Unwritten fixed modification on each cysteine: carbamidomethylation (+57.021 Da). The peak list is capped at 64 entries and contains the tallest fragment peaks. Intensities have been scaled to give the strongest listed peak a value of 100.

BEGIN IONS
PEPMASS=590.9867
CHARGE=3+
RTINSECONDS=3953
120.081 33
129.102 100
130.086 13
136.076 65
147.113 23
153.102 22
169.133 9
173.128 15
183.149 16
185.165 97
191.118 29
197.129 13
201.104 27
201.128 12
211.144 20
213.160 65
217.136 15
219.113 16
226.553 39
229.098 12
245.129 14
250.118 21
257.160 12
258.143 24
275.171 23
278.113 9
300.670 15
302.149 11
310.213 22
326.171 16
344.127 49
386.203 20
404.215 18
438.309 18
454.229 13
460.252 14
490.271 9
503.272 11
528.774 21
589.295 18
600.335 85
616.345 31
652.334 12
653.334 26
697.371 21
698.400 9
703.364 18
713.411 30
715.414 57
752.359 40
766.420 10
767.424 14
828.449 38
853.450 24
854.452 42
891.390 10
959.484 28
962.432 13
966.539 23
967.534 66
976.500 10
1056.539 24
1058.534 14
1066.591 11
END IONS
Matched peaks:
y1-H2O 129.102
y5 600.335
Imm-Y 136.076
b6 715.414
internal PMD 344.127
y7 828.449
b5 616.345
y8 959.484
internal PLVPMD 653.334
y2-NH3 258.143
y9 1056.539
y1 147.113
y2 275.171
internal PLV 310.213
a2 250.118
y9++ 528.774
y3-H2O 386.203
y3 404.215
internal KPLV 438.309
internal DLP 326.171
y5++ 300.670
b9 1058.534
internal PVEQ 454.229
y1-NH3 130.086
y2-H2O 257.160
b2 278.113
Candidates, best first:
1) NYKPLVPMDLPVEQK (confident)
Modifications: none
Elemental formula: C81H131N19O23S
Mass error: -0.2 ppm
Share of listed intensity explained: 47%
Bond coverage: 10 of 14
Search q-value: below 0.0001
Protein's organism: Fervidobacterium pennivorans
Specificity: one end was not made by the enzyme

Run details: The sample was obtained from Fervidobacterium pennivorans DSM 9078. Conditions of this sample: strain: DSM 9078; genome: CP003260. The peptides result from digestion with trypsin. Analysis was carried out on Orbitrap Exploris 480.